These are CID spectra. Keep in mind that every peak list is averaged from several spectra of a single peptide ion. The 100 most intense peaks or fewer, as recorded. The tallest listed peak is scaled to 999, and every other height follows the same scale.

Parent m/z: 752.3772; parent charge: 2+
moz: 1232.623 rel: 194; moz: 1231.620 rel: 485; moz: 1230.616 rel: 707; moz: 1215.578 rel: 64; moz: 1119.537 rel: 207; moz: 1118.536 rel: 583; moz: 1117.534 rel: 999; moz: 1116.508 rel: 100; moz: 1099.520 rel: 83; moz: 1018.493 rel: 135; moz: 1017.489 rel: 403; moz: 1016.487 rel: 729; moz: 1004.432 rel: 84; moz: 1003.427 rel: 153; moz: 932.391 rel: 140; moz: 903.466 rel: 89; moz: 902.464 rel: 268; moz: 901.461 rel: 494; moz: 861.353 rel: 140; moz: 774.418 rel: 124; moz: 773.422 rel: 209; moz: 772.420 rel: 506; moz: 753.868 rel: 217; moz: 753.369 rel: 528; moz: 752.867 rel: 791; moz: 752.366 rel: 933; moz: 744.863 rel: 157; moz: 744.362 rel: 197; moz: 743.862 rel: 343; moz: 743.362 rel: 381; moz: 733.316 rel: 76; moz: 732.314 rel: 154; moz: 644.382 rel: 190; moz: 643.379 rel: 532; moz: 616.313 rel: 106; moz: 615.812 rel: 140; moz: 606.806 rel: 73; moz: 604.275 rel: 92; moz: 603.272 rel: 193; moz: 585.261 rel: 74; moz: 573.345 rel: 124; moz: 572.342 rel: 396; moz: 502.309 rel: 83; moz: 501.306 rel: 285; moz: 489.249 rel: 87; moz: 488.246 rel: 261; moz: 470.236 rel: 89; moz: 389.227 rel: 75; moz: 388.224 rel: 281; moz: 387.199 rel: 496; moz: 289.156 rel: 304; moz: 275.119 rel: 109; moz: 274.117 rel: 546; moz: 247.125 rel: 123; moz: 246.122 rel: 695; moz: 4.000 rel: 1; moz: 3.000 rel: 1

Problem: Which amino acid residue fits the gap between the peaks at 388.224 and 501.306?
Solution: The match is leucine or isoleucine (L/I): gap 113.082, residue mass 113.084.

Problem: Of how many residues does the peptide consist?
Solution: It has 14 residues.

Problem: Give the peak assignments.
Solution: 289.16 (y3 +GGR) | 388.22 (y4 +V) | 501.31 (y5 +L) | 572.34 (y6 +A) | 643.38 (y7 +A) | 772.42 (y8 +E) | 901.46 (y9 +E) | 1016.49 (y10 +D) | 1117.53 (y11 +T) | 1230.62 (y12 +L) | 615.81 (y12 2+) | 274.12 (b2 +C[+57.0215]I) | 387.20 (b3 +L) | 488.25 (b4 +T) | 603.27 (b5 +D) | 732.31 (b6 +E) | 861.35 (b7 +E) | 932.39 (b8 +A) | 1003.43 (b9 +A) | 1116.51 (b10 +L) | 1215.58 (b11 +V) | 1099.52 (y11-H2O) | 606.81 (y12-H2O 2+) | 470.24 (b4-H2O) | 585.26 (b5-H2O) | 246.12 (a2) | 743.36 (parent-H2O 2+) | 752.37 (parent 2+) | 247.13 (a2 M+1) | 275.12 (b2 M+1) | 389.23 (y4 M+1) | 489.25 (b4 M+1) | 502.31 (y5 M+1) | 573.35 (y6 M+1) | 604.28 (b5 M+1) | 616.31 (y12 2+ M+1) | 644.38 (y7 M+1) | 733.32 (b6 M+1) | 743.86 (parent-H2O 2+ M+1) | 744.36 (parent-H2O 2+ M+2) | 744.86 (parent-H2O 2+ M+3) | 752.87 (parent 2+ M+1) | 753.37 (parent 2+ M+2) | 753.87 (parent 2+ M+3) | 773.42 (y8 M+1) | 774.42 (y8 M+2) | 902.46 (y9 M+1) | 903.47 (y9 M+2) | 1004.43 (b9 M+1) | 1017.49 (y10 M+1) | 1018.49 (y10 M+2) | 1118.54 (y11 M+1) | 1119.54 (y11 M+2) | 1231.62 (y12 M+1) | 1232.62 (y12 M+2)

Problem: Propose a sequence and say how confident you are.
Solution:
1) C[+57.0215]ILTDEEAALVGGR [99%]

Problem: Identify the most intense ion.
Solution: The identity of the m/z 1117.534 peak is y11: the last 11 residues (TDEEAALVGGR), charge 1+.